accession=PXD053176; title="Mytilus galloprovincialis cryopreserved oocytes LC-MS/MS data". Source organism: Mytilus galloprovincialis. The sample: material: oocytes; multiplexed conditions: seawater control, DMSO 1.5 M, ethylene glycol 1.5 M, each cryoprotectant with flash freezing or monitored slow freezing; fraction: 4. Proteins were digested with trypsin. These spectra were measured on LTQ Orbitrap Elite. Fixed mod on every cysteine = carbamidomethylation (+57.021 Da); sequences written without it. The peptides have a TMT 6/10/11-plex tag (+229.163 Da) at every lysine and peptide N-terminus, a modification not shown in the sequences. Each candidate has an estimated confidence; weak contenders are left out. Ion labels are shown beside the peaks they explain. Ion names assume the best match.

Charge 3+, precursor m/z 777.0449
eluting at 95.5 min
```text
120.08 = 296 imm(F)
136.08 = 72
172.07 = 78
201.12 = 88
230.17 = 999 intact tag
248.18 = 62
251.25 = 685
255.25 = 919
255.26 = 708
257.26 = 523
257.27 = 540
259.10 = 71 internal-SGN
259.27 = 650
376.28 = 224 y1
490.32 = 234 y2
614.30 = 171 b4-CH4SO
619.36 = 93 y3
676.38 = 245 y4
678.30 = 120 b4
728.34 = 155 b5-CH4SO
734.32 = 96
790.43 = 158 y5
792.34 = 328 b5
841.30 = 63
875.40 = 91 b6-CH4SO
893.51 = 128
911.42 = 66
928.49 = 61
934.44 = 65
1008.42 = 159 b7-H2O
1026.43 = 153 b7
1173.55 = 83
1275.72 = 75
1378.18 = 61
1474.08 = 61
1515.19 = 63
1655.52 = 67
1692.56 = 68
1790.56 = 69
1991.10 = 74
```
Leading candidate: M[Oxidation]EGDNFSLSGNAANGENK
Confidence: probable
PTMs: oxidation on M1
Elemental formula: C90[13C]8H155N25[15N]2O36S
Mass error: +3.0 ppm
Matched intensity: 39%
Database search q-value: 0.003
Order taken from the database: M1-D4, F6-S7, L8-A13